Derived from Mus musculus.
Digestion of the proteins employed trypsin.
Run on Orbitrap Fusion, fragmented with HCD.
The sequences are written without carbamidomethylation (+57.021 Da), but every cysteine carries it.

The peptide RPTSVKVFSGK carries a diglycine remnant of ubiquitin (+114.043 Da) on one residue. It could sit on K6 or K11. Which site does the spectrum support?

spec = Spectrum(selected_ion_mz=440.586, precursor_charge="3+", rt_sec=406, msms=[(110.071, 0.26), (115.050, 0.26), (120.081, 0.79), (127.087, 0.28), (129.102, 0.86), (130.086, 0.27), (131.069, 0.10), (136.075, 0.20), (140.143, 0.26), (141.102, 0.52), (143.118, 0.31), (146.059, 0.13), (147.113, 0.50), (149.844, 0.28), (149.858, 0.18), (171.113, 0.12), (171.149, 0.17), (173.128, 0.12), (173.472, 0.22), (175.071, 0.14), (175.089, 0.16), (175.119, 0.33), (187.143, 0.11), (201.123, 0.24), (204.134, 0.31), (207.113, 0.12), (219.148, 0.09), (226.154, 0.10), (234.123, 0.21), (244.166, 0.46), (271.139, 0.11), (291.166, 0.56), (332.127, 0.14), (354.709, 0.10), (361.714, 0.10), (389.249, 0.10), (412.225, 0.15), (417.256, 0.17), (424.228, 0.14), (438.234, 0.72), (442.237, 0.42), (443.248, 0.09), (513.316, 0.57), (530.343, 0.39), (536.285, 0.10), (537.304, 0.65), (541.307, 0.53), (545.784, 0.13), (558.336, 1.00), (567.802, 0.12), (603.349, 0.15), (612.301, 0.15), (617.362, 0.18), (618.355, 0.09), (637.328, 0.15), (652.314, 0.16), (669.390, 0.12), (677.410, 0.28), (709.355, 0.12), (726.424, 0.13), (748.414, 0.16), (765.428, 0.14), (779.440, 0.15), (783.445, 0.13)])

The site is K6, and the peptide is written RPTSVK[GG]VFSGK. The site that agrees with y3 at 291.166, y4 at 438.234 and y5 at 537.304 is K6 and not K11.

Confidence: confident
Marked peaks:
129.10	y1-H2O
120.08	imm. F
438.23	y4
537.30	y5
513.32	a5
291.17	y3
541.31	b5
147.11	y1
442.24	b4
204.13	y2
130.09	y1-NH3
779.44	y6
424.23	b4-H2O
765.43	b6-H2O
783.45	b6